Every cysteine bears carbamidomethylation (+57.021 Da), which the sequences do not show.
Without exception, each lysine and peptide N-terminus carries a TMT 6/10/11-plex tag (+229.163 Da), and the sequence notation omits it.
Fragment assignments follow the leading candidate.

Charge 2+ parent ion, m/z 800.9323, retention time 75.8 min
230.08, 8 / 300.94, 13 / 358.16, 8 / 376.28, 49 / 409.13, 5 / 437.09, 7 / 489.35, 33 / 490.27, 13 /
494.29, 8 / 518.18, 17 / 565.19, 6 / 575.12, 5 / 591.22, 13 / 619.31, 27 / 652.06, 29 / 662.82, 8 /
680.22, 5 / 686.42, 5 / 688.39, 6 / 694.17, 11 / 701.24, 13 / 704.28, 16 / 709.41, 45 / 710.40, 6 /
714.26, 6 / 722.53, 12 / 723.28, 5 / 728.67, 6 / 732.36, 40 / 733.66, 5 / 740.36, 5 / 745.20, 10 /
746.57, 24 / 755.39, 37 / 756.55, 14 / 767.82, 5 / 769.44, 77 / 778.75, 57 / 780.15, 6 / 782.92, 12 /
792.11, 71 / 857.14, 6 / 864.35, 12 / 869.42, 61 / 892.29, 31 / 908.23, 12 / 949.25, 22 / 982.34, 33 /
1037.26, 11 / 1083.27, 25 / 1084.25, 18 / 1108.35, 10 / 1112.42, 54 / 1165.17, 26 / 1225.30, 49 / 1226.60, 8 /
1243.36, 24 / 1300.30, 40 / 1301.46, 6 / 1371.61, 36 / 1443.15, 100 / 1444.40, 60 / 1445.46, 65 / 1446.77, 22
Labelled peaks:
- parent-H2O++, 792.11
- y(5), 869.42
- b(8), 1112.42
- y(1), 376.28
- b(9), 1225.30
- y(4), 709.41
- b(5), 732.36
- y(9), 1300.30
- y(6), 982.34
- y(2), 489.35
- b(6), 892.29
- y(3), 652.06
- b(4), 619.31
- y(7), 1083.27
- y(8), 1243.36
- b(7), 949.25
- y(7) M+1, 1084.25
- b(3), 518.18
- a(5), 704.28
- a(4), 591.22
- b(1), 300.94
- a(6), 864.35
- b(2) or y(1)-H2O, 358.16
- y(8)-NH3, 1226.60
- y(4) M+1, 710.40
- y(9) M+1, 1301.46
- b(5)-H2O, 714.26
Peptide: AGCTLCGYLK
Confidence in the match: 0.99
Theoretical neutral mass: 1599.8519 Da
Matched intensity: 51%
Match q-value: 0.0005
Protein: Sodium/glucose cotransporter 1 (Slc5a1, Q9QXI6)
Location: 312-321
Protein's organism: Mus musculus
Precursor neutral mass: 1599.850 Da
Residues whose order the peaks leave open: none

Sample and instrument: The material is from Mus musculus. Recorded for this sample: material: jejunal tissue. Cleaved with trypsin. The peptide ions were fragmented by CID; the mass spectrometer was Orbitrap Fusion Lumos. The fragment scans are low resolution (about ±0.5 m/z).